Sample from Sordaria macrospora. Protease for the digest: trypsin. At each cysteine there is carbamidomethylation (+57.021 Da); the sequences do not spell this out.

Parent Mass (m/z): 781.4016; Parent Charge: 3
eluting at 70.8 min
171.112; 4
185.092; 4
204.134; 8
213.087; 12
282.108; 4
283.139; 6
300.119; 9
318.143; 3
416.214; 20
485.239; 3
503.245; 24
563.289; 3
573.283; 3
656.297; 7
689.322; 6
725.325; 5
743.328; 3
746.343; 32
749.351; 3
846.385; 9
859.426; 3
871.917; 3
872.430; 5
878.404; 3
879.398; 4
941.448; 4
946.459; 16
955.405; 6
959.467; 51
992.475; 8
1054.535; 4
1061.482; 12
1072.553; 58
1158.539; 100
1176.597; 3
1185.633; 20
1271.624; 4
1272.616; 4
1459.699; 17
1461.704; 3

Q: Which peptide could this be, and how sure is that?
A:
1) SKEEVESGLIIPNSLGWSPDGK (firm)

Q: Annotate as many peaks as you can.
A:
171.11  internal GL
185.09  internal SP
204.13  y2
213.09  internal PD
282.11  internal SPD-H2O
300.12  internal SPD
416.21  y4
485.24  y5-H2O
503.25  y5
573.28  b5
689.32  y6
746.34  y7
846.39  b8
859.43  y8
941.45  b9-H2O
946.46  y9
959.47  b9
1054.54  b10-H2O
1072.55  b10
1185.63  b11

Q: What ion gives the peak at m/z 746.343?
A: For m/z 746.343, the assignment is y7: the last 7 residues (GWSPDGK), charge 1+.